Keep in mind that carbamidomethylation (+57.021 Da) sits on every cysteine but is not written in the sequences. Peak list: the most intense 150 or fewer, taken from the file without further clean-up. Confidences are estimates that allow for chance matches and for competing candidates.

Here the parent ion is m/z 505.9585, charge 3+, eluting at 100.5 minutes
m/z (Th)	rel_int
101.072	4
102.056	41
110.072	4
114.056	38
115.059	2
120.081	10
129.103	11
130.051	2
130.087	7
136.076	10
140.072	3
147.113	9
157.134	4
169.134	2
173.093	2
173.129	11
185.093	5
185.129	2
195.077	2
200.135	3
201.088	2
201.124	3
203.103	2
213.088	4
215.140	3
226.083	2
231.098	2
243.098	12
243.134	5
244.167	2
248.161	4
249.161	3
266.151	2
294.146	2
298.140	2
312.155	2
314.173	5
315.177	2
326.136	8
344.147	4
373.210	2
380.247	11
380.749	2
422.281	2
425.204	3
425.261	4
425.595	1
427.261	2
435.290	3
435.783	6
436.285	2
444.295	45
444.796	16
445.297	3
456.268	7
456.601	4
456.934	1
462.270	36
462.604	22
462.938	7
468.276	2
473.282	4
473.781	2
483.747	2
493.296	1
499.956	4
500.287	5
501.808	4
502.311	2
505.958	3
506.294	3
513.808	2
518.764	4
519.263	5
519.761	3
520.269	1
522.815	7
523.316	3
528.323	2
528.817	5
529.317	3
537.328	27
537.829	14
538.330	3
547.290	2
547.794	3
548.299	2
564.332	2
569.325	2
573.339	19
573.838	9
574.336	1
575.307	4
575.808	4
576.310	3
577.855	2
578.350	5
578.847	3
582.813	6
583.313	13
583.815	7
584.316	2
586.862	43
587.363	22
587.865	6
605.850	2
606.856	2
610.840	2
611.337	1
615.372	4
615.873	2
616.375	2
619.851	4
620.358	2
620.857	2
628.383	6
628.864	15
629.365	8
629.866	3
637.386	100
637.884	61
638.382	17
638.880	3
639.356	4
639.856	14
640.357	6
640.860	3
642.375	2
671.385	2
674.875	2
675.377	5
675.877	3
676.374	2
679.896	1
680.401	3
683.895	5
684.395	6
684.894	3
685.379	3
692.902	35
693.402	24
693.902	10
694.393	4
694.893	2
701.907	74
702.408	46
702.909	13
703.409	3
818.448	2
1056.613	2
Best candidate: [Acetyl]-AETVADTRRLITK - secure
Molecular formula: C64H114N20O22
Theoretical neutral mass: 1514.8417 Da
Precursor mass error: +7.9 ppm
Intensity explained: 66%
From protein: Sorting nexin-3 (SNX3, O60493)
Residues: 2-14
Organism: Homo sapiens
Precursor neutral mass: 1514.854 Da
Residues the ladder does not order: T7-I11
What each peak is:
| m/z | ion |
|---|---|
| 102.056 | immonium E |
| 114.056 | b1 |
| 115.059 | b1 isotope |
| 129.103 | y1-H2O |
| 130.087 | y1-NH3 |
| 147.113 | y1 |
| 173.129 | TV-CO internal |
| 201.124 | TV internal |
| 203.103 | ET-CO internal |
| 213.088 | ET-H2O internal |
| 215.140 | IT internal |
| 231.098 | ET internal |
| 243.098 | b2 |
| 248.161 | y2 |
| 326.136 | b3-H2O |
| 344.147 | b3 |
| 425.204 | b4-H2O |
| 425.261 | y11^3+ |
| 425.595 | y11^3+ isotope |
| 435.290 | y7-H2O^2+ |
| 435.783 | y7-NH3^2+ |
| 436.285 | y7-NH3^2+ isotope |
| 444.295 | y7^2+ |
| 444.796 | y7^2+ isotope |
| 445.297 | y7^2+ 2nd isotope |
| 468.276 | y12^3+ |
| 493.296 | y8-NH3^2+ |
| 499.956 | precursor-H2O^3+ |
| 500.287 | precursor-H2O^3+ isotope |
| 501.808 | y8^2+ |
| 502.311 | y8^2+ isotope |
| 505.958 | precursor^3+ |
| 506.294 | precursor^3+ isotope |
| 528.323 | y9-H2O^2+ |
| 528.817 | y9-NH3^2+ |
| 529.317 | y9-NH3^2+ isotope |
| 537.328 | y9^2+ |
| 537.829 | y9^2+ isotope |
| 538.330 | y9^2+ 2nd isotope |
| 577.855 | y10-H2O^2+ |
| 578.350 | y10-NH3^2+ |
| 578.847 | y10-NH3^2+ isotope |
| 586.862 | y10^2+ |
| 587.363 | y10^2+ isotope |
| 587.865 | y10^2+ 2nd isotope |
| 628.383 | y11-H2O^2+ |
| 637.386 | y11^2+ |
| 637.884 | y11^2+ isotope |
| 638.382 | y11^2+ 2nd isotope |
| 638.880 | y11^2+ 3rd isotope |
| 685.379 | b12^2+ |
| 692.902 | y12-H2O^2+ |
| 693.402 | y12-H2O^2+ isotope |
| 693.902 | y12-H2O^2+ 2nd isotope |
| 701.907 | y12^2+ |
| 702.408 | y12^2+ isotope |
| 702.909 | y12^2+ 2nd isotope |
| 703.409 | y12^2+ 3rd isotope |
| 1056.613 | y9-NH3 |

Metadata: Species sampled: Homo sapiens. The digest was prepared with trypsin. Fragmentation type: HCD.